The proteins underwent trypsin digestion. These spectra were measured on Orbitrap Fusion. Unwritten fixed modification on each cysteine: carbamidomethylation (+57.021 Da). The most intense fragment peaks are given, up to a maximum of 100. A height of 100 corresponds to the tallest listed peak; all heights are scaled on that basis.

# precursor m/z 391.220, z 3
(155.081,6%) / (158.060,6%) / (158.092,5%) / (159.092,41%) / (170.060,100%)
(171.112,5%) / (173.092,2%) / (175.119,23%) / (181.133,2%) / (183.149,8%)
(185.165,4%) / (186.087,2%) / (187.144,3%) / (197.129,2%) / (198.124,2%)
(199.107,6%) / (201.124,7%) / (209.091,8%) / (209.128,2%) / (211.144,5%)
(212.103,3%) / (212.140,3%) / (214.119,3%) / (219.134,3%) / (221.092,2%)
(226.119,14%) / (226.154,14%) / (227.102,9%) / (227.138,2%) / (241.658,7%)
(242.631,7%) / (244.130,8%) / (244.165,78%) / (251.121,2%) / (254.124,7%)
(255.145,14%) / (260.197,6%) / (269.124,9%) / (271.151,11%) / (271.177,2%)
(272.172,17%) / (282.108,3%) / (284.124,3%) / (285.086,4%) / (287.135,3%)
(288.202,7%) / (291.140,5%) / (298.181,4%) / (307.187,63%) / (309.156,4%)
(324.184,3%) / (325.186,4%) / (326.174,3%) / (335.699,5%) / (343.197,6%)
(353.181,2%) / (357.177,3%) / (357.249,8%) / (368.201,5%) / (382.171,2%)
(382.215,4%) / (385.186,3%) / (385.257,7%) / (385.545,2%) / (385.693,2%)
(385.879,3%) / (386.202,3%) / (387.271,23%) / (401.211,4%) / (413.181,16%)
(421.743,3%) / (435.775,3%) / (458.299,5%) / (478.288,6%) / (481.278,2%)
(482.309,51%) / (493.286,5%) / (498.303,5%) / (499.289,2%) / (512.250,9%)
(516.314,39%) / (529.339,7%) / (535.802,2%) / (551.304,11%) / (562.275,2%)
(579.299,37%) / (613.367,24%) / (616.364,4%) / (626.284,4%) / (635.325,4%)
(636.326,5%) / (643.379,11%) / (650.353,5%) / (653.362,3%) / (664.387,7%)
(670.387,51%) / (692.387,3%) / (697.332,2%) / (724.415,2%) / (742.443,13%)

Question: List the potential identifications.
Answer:
- WDKVNATLPK [firm]

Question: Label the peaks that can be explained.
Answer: 159.092 Imm-W | 226.154 y2-H2O | 227.138 y2-NH3 | 244.165 y2 | 269.124 int. NAT-H2O | 287.135 int. NAT | 343.197 int. DKV | 357.249 y3 | 385.545 precursor-NH3^3+ | 385.879 precursor-NH3^3+ isotope | 386.202 int. VNAT | 413.181 b3-NH3 | 435.775 y8^2+ | 458.299 y4 | 493.286 y9^2+ | 512.250 b4-NH3 | 529.339 y5 | 626.284 b5-NH3 | 643.379 y6 | 697.332 b6-NH3 | 742.443 y7

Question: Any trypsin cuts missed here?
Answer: 1, on the C-terminal side of K3.

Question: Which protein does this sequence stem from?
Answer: DNA topoisomerase 1 (topA, Q5LNX4, Ruegeria pomeroyi), residues 829 to 838.

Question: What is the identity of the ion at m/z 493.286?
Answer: That peak, m/z 493.286, is y9^2+: the last 9 residues (DKVNATLPK), charge 2+.